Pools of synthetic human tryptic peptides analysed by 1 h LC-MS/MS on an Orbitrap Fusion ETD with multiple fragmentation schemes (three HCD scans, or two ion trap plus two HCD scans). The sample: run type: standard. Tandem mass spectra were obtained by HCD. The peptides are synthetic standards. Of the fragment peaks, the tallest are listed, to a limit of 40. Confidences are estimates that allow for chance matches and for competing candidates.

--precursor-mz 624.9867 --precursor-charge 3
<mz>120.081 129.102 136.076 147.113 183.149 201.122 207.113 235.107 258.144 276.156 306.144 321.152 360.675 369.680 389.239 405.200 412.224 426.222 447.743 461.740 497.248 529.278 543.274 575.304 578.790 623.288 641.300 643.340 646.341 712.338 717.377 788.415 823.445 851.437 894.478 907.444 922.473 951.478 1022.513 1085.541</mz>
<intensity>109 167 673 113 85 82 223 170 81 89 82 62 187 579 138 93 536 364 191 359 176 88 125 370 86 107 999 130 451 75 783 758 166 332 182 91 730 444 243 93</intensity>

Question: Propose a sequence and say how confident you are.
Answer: PRAGDSGPLAYAAAGELEK
Posterior probability: 99%

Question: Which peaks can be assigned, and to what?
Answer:
- 129.10: y1-H2O
- 136.08: imm Y
- 147.11: y1
- 207.11: int AY-CO
- 235.11: int AY
- 258.14: y2-H2O
- 276.16: y2
- 306.14: int AYA
- 321.15: b7²⁺
- 360.68: b8-H2O²⁺
- 369.68: b8²⁺
- 389.24: y3
- 426.22: b9²⁺
- 461.74: b10²⁺
- 497.25: b5
- 543.27: b11²⁺
- 575.30: y5
- 578.79: b12²⁺
- 623.29: b7-H2O
- 641.30: b7
- 646.34: y6
- 717.38: y7
- 788.42: y8
- 823.45: a9
- 851.44: b9
- 894.48: a10
- 922.47: b10
- 951.48: y9
- 1022.51: y10
- 1085.54: b11

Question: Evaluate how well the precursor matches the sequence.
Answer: theoretical_mz=624.9865; error=+0.3 ppm.

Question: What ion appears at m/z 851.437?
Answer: That's b9 at m/z 851.437, in other words the first 9 residues (PRAGDSGPL), charge 1+.

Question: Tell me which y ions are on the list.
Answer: y1, y2, y3, y5, y6, y7, y8, y9 and y10.

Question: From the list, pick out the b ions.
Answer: b5, b7, b8, b9, b10, b11 and b12.